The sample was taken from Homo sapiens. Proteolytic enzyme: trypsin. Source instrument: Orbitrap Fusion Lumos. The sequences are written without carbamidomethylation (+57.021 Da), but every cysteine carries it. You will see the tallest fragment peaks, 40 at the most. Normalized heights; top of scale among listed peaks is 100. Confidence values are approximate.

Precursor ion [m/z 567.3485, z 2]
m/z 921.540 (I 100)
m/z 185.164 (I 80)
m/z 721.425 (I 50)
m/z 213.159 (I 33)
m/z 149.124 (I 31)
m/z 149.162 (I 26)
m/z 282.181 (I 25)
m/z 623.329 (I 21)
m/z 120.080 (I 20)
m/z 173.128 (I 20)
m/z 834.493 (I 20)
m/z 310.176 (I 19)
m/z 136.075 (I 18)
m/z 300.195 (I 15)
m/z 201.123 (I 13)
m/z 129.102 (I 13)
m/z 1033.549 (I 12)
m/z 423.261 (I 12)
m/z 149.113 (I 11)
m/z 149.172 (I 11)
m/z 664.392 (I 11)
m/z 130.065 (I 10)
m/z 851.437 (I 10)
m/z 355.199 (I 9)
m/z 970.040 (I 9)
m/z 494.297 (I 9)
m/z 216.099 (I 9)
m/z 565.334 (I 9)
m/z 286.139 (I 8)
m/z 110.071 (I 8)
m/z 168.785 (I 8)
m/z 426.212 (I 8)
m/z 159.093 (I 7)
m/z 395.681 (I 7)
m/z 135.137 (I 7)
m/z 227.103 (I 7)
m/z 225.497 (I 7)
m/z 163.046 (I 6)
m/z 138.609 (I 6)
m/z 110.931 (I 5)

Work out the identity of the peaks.
310.176 → y2 +YK
423.261 → y3 +L
494.297 → y4 +A
565.334 → y5 +A
721.425 → y7 +GV
921.540 → y9 +SL
213.159 → b2 +VL
300.195 → b3 +S
129.102 → y1-H2O
282.181 → b3-H2O
185.164 → a2
173.128 → internal-LS-CO
201.123 → internal-LS
136.075 → Y immonium

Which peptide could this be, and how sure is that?
VLSLGVAALYK [0.99]

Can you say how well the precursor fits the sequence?
Taking 567.3501 as the calculated m/z, the error equals -2.8 ppm.

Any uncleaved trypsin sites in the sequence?
No, none.